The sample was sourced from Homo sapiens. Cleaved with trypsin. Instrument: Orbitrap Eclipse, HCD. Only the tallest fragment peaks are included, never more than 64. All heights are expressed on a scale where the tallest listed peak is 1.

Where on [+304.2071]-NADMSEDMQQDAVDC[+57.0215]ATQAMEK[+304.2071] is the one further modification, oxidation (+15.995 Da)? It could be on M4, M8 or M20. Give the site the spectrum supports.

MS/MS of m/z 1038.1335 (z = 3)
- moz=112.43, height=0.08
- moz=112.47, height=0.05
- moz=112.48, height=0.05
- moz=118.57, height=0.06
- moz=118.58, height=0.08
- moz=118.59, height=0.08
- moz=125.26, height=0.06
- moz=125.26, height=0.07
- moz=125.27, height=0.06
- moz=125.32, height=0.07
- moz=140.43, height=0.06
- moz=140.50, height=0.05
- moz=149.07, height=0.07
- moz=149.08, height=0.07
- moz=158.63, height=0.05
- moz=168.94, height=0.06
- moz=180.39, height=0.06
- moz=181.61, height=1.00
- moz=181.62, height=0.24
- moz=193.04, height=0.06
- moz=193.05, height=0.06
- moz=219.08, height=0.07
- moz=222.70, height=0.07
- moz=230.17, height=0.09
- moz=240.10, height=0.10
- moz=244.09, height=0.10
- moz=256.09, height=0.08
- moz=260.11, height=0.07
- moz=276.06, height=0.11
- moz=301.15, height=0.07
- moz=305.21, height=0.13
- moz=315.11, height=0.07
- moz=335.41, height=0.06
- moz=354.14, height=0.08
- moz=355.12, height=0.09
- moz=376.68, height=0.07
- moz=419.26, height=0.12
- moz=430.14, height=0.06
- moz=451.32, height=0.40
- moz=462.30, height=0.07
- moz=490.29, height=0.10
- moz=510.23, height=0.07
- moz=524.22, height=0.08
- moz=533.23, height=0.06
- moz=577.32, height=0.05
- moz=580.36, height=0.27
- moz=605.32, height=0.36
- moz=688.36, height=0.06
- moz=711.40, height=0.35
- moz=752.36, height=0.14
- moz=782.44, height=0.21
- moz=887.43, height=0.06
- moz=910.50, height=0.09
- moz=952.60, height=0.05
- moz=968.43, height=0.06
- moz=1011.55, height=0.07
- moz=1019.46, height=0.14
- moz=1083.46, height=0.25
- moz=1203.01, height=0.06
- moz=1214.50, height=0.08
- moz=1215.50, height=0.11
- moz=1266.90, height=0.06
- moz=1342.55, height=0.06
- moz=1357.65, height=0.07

The site that agrees with b4 at 752.36, b6 at 968.43 and b7 at 1083.46 is M4 and not M8. Modification at M4 explains y3 at 711.40, y4 at 782.44 and b7 at 1083.46; modification at M20 does not. Site = M4; peptide = [+304.2071]-NADM[+15.9949]SEDMQQDAVDC[+57.0215]ATQAMEK[+304.2071].

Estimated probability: 0.99
What each peak is:
int ATQ 301.15
whole tag 305.21
b1 419.26
y1 451.32
a2 462.30
b2 490.29
a3 577.32
y2 580.36
b3 605.32
b4-CH4SO 688.36
y3 711.40
b4 752.36
y4 782.44
y5 910.50
b6 968.43
y6 1011.55
b7-CH4SO 1019.46
b7 1083.46
b8 1214.50
b8 isotope 1215.50
b9 1342.55
y9 1357.65